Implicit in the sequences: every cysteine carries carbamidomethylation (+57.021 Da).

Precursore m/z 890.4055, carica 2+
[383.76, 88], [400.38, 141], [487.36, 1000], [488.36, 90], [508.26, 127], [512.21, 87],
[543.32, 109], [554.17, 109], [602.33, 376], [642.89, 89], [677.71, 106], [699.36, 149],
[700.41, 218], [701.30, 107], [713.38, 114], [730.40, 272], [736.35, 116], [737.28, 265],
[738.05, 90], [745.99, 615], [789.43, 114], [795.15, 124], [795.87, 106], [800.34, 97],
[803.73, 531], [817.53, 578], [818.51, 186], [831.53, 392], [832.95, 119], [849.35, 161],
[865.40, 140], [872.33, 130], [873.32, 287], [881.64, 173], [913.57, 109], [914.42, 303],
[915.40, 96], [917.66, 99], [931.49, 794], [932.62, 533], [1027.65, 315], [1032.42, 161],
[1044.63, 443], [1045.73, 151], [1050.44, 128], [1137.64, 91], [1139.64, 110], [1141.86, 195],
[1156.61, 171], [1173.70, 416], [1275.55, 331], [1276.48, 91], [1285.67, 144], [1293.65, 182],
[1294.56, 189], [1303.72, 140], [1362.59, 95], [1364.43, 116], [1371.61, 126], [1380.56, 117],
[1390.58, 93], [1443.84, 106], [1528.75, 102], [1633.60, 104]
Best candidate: SSDTSEELNSQDSPRK
P(correct): 99%
Calculated monoisotopic mass: 1778.7919 Da | Matched intensity: 66% | Cleavages seen: 11 of 15 | Termini: one end was not made by the enzyme | Residues whose order the peaks leave open: T4-E6, P14-R15
Fragment ions:
[383.76, 88] ?, [400.38, 141] y3, [487.36, 1000] y4, [488.36, 90] y4 iso1, [508.26, 127] ?, [512.21, 87] ?,
[543.32, 109] ?, [554.17, 109] ?, [602.33, 376] y5, [642.89, 89] ?, [677.71, 106] ?, [699.36, 149] ?,
[700.41, 218] ?, [701.30, 107] ?, [713.38, 114] y6-NH3, [730.40, 272] y6, [736.35, 116] b7, [737.28, 265] ?,
[738.05, 90] ?, [745.99, 615] y13²⁺, [789.43, 114] ?, [795.15, 124] ?, [795.87, 106] ?, [800.34, 97] ?,
[803.73, 531] y14²⁺, [817.53, 578] y7, [818.51, 186] y7 iso1, [831.53, 392] b8-H2O, [832.95, 119] ?, [849.35, 161] b8,
[865.40, 140] ?, [872.33, 130] ?, [873.32, 287] ?, [881.64, 173] precursor-H2O²⁺, [913.57, 109] y8-H2O, [914.42, 303] ?,
[915.40, 96] ?, [917.66, 99] ?, [931.49, 794] y8, [932.62, 533] y8 iso1, [1027.65, 315] ?, [1032.42, 161] b10-H2O,
[1044.63, 443] y9, [1045.73, 151] y9 iso1, [1050.44, 128] b10, [1137.64, 91] ?, [1139.64, 110] ?, [1141.86, 195] ?,
[1156.61, 171] y10-NH3, [1173.70, 416] y10, [1275.55, 331] b12-H2O, [1276.48, 91] b12-H2O iso1, [1285.67, 144] y11-NH3, [1293.65, 182] b12,
[1294.56, 189] ?, [1303.72, 140] ?, [1362.59, 95] b13-H2O, [1364.43, 116] ?, [1371.61, 126] y12-H2O, [1380.56, 117] b13,
[1390.58, 93] ?, [1443.84, 106] ?, [1528.75, 102] ?, [1633.60, 104] b15

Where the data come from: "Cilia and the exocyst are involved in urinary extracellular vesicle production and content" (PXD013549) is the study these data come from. The biological material was derived from Canis lupus familiaris. Conditions of this sample: strain: MDCK; material: extracellular vesicles from conditioned medium; medium: MEM with 5% exosome-depleted FBS; extract: ultracentrifugation pellet, tryptic digest. Enzyme used for proteolysis: trypsin. Recorded on LTQ Orbitrap Elite. Fragment tolerance: 0.5 m/z.